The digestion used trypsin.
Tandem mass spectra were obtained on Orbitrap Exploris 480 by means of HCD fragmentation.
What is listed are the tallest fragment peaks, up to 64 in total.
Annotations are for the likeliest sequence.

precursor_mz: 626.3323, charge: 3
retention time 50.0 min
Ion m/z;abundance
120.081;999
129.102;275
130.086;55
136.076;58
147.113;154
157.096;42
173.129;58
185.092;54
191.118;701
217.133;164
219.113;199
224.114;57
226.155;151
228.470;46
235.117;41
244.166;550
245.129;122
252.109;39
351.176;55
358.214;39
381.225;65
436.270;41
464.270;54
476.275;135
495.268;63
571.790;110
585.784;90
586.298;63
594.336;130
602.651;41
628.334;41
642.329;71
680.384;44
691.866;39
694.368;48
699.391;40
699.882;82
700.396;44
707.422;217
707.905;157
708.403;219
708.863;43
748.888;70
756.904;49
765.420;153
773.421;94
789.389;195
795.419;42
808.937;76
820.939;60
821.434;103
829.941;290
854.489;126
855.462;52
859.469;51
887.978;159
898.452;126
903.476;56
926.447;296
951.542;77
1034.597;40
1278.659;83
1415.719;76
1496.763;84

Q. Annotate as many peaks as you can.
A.
y1 +K 147.113
y2 +P 244.166
y3 +H 381.225
y3++ 191.118
y4 +N 495.268
y5 +V 594.336
y6 +I 707.422
y7 +F 854.489
y8 +P 951.542
y8++ 476.275
y12++ 707.905
y13++ +D 765.420
y14++ +E 829.941
y15++ +F 903.476
y15+++ 602.651
b2 +AF 219.113
b7 789.389
b8 +H 926.447
b10++ +PF 585.784
b11++ +I 642.329
b12++ +V 691.866
b13 +N 1496.763
b13++ 748.888
y1-H2O 129.102
y1-NH3 130.086
y2-H2O 226.155
y12-NH3++ 699.391
y13-NH3++ 756.904
y14-H2O++ 820.939
y14-NH3++ 821.434
a8 898.452
int. PF-CO 217.133
int. NH-CO 224.114
int. HP 235.117
int. PF 245.129
int. NH 252.109
int. VNH 351.176
int. PFI 358.214
int. GLRH 464.270
Imm-F 120.081
y12++ iso1 708.403

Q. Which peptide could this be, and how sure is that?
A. AFEDGLRHPFIVNHPK, probability 99%